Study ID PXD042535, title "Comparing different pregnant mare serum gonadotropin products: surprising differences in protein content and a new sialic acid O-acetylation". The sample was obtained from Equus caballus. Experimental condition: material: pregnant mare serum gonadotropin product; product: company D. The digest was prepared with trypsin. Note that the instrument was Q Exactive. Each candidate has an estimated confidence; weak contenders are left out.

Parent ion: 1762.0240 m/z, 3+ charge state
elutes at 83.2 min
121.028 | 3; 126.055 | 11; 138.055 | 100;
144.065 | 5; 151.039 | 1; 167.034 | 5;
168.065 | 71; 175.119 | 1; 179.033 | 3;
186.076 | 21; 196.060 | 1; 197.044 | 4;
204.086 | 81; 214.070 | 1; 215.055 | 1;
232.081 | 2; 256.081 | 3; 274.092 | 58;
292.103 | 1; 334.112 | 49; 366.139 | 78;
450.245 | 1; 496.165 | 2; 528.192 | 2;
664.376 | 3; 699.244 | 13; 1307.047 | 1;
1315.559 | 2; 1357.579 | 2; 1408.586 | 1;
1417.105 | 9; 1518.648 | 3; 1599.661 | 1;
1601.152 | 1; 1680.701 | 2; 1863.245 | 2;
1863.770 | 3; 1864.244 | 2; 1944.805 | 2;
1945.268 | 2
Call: no reliable match
Neutral mass: 5283.050 Da